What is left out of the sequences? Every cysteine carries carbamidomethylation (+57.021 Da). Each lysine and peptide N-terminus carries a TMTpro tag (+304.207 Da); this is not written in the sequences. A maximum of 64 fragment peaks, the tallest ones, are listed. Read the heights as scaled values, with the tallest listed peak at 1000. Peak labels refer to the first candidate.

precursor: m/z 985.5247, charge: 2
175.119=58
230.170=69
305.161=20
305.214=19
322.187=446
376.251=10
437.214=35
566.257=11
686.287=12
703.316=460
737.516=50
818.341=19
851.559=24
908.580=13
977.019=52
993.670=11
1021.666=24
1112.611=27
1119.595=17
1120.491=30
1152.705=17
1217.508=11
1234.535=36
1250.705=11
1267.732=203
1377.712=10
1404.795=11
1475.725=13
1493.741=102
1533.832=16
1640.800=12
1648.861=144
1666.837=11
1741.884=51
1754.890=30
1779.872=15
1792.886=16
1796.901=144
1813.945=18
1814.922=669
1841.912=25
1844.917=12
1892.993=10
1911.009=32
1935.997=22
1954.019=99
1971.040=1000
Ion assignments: {"y1": 175.119, "y2": 322.187, "y3": 437.214, "y4": 566.257, "y5": 703.316, "y6": 818.341, "b1": 737.516, "b2": 851.559, "b3": 908.580, "b4": 1021.666, "b5": 1152.705, "b6": 1267.732, "b7": 1404.795, "b8": 1533.832, "b9": 1648.861, "y2-17": 305.161, "y5-17": 686.287, "b6-17": 1250.705, "a4": 993.670, "prec-17^2": 977.019, "whole tag": 305.214}
ID: KNGLMDHEDFR
Est. probability: 99%
PTMs: only the fixed ones
Chemical formula: C73[13C]14H138N20[15N]4O25S
Monoisotopic mass: 1969.0337 Da
Matched intensity: 40%
Bond coverage: 10 of 10
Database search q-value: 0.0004
Measured neutral mass: 1969.035 Da
Residues the ladder does not order: none

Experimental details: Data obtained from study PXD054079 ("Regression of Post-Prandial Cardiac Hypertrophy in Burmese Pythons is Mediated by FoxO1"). Sampled organism(s): Python bivittatus. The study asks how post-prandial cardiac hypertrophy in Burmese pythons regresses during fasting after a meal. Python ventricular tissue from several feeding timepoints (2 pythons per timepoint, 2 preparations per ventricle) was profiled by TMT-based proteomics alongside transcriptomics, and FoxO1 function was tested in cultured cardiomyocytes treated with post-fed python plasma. Recorded for this sample: material: heart ventricle tissue; mixed: pooled feeding timepoints (TMT multiplex). Enzyme used for proteolysis: trypsin. Tandem mass spectra were obtained on Q Exactive HF-X. Fragment peaks have been charge-reduced to 1+ wherever their charge could be determined.